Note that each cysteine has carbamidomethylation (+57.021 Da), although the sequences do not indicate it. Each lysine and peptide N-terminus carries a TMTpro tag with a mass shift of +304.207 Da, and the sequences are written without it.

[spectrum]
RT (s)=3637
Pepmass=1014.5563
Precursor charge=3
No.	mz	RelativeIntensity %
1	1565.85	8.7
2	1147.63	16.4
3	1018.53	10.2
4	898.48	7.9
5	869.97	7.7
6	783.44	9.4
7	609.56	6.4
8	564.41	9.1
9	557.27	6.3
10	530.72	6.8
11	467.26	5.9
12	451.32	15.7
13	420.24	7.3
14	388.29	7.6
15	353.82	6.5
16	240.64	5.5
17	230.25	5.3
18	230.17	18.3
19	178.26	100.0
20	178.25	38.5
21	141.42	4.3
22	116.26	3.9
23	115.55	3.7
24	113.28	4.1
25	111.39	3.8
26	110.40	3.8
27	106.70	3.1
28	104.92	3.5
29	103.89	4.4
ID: DLAGELDKDETVPENDQIK, highly likely
Modifications: only the fixed ones; Chemical formula: C113[13C]21H220N26[15N]6O46; Calculated mass: 3040.6386 Da; Explained intensity: 23%; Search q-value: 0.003; Protein match: A-kinase anchor protein 1, mitochondrial (Akap1, O08715); Protein positions: 289-307; Protein's organism: Mus musculus; Observed mass: 3040.647 Da; Order not shown by the fragments: L2-D7, K8-D9, E10-T11, P13-Q17
Peak labels:
* 420.24 = b1
* 451.32 = y1
* 564.41 = y2
* 783.44 = b9++
* 898.48 = b11++
* 1018.53 = b7
* 1147.63 = y7

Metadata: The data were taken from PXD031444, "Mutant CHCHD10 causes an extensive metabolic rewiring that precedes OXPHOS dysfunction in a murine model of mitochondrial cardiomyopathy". The biological material was derived from Mus musculus. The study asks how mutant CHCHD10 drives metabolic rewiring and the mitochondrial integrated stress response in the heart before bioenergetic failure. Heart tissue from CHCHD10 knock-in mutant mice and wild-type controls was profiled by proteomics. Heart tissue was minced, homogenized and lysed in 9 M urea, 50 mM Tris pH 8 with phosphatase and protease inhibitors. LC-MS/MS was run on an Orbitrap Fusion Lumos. Recorded for this sample: material: heart. Protein cleavage by trypsin. The mass spectrometer used was Orbitrap Fusion Lumos, with HCD as the fragmentation method.